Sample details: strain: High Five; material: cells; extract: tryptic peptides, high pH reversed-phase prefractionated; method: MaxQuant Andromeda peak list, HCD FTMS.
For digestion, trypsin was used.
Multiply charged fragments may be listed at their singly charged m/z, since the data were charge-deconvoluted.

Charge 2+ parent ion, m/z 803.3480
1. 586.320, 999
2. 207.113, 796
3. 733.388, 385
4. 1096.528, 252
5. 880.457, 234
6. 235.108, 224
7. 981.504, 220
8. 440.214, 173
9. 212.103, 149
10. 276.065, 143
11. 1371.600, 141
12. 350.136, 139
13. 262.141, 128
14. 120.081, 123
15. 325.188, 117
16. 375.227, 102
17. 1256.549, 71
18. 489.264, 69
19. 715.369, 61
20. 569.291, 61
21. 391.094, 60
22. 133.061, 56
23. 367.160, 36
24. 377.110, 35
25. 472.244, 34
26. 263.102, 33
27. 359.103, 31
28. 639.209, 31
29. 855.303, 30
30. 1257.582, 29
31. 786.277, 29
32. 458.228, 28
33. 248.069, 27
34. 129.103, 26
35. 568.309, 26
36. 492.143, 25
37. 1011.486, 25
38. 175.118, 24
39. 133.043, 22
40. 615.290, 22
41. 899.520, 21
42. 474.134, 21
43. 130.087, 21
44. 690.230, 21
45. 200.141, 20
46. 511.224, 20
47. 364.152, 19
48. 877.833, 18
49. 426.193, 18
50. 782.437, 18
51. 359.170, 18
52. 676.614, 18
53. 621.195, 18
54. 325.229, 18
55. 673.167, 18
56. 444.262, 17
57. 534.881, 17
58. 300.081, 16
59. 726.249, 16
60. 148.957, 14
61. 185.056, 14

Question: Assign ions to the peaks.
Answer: y2 = 262.14, y3 = 375.23, y4 = 489.26, y5 = 586.32, y6 = 733.39, y7 = 880.46, y8 = 981.50, y9 = 1096.53, y10 = 1256.55, y11 = 1371.60, b2 = 235.11, b3 = 350.14, b6 = 726.25, y1-H2O = 129.10, y1-NH3 = 130.09, y4-NH3 = 472.24, y5-H2O = 568.31, y5-NH3 = 569.29, y6-H2O = 715.37, b7-H2O = 855.30, a2 = 207.11, int PN = 212.10, int DC[+57.0215]-CO = 248.07, int FD = 263.10, int DC[+57.0215] = 276.07, int PNI = 325.19, int C[+57.0215]DT-H2O = 359.10, int FPN = 359.17, int DTF = 364.15, int C[+57.0215]DT = 377.11, int DC[+57.0215]D = 391.09, int PNID = 440.21, int DC[+57.0215]DT = 492.14, imm F = 120.08, imm C(cam) = 133.04

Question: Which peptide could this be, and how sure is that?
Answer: SFDC[+57.0215]DTFFPNIDK
P(correct): 0.99

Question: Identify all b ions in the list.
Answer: b2, b3 and b6.